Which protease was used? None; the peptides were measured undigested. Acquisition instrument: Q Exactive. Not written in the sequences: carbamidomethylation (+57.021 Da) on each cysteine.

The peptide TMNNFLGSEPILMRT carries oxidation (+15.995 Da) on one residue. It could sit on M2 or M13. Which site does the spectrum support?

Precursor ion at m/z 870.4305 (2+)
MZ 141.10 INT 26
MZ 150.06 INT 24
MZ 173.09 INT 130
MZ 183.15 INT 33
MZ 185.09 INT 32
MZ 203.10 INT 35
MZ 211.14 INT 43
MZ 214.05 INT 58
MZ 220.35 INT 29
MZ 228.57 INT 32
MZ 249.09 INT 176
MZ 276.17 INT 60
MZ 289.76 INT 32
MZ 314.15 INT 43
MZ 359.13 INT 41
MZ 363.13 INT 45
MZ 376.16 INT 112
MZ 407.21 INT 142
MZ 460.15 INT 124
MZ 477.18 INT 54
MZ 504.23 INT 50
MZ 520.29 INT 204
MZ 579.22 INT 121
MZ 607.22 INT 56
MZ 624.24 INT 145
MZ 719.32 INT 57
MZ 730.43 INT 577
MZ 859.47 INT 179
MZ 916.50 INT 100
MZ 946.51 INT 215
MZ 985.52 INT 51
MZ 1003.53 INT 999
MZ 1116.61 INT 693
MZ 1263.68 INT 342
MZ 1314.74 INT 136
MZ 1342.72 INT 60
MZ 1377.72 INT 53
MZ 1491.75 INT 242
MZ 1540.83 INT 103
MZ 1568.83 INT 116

For y6 at 730.43, y9 at 1003.53 and y10 at 1116.61, M2 gives a match and placement on M13 gives none. The peptide is TM[Oxidation]NNFLGSEPILMRT; the site is M2.

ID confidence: confident
Peak labels: {"y9": 1003.53, "y10": 1116.61, "y6": 730.43, "y11": 1263.68, "y13": 1491.75, "y8": 946.51, "y4": 520.29, "y7": 859.47, "b2": 249.09, "b5": 624.24, "y3": 407.21, "b4-NH3": 460.15, "int NNF": 376.16, "y2": 276.17, "b6-H2O": 719.32, "b5-NH3": 607.22, "b4": 477.18, "y12": 1377.72, "y9-H2O": 985.52, "b3": 363.13, "int PI": 211.14, "int PI-CO": 183.15, "b2-CH4SO": 185.09}